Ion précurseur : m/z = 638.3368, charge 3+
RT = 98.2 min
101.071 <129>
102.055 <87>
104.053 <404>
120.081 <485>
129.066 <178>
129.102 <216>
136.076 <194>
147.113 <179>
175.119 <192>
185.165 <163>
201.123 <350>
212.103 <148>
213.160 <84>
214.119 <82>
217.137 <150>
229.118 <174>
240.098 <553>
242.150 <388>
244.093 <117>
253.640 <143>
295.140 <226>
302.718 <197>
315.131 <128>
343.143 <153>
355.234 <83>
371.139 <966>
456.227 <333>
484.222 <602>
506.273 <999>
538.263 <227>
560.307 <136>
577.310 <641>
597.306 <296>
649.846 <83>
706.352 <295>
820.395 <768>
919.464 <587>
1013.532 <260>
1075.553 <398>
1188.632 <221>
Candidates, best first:
1) [-17.0265]-QQMILQIGVVNEAPFSR (very high)
Molecular formula: C85H137N23O25S; Theoretical neutral mass: 1911.9877 Da; Precursor mass error: +0.5 ppm; Protein's organism: Homo sapiens
Fragment matches: 101.071: immonium Q; 102.055: immonium E; 104.053: immonium M; 120.081: immonium F; 175.119: y1; 212.103: a2; 214.119: VN internal; 240.098: b2; 242.150: LQ internal; 244.093: NE internal; 253.640: y4^2; 315.131: NEA internal; 343.143: a3; 355.234: ILQ internal; 371.139: b3; 456.227: a4; 484.222: b4; 506.273: y4; 577.310: y5; 597.306: b5; 649.846: y12-H2O^2; 706.352: y6; 820.395: y7; 919.464: y8; 1075.553: y10; 1188.632: y11

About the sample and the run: Taxonomy: Homo sapiens. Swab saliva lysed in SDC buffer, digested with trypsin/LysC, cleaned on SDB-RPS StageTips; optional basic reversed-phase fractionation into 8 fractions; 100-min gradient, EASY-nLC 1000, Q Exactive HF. Proteolysis: trypsin. Ions fragmented via HCD.